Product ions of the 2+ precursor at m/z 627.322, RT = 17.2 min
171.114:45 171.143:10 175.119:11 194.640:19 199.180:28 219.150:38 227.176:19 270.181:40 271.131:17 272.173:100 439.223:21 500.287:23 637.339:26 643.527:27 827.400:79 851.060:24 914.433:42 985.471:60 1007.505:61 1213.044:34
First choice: VFNQQHVEPR
ID confidence: confident, 99%
Elemental formula: C55H84N18O16; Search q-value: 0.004; Neutral mass: 1252.629 Da; Residues the ladder does not order: V1-F2, N3-Q5, V7-E8
Assignments: 175.119 y1+, 219.150 a2+, 272.173 y2+, 500.287 y4+, 637.339 y5+, 1007.505 y8+

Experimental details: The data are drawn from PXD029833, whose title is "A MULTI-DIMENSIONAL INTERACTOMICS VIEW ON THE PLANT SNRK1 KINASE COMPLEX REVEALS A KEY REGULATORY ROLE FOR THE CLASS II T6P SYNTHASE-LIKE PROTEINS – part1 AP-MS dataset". Taxonomy: Arabidopsis thaliana. Enzyme: trypsin.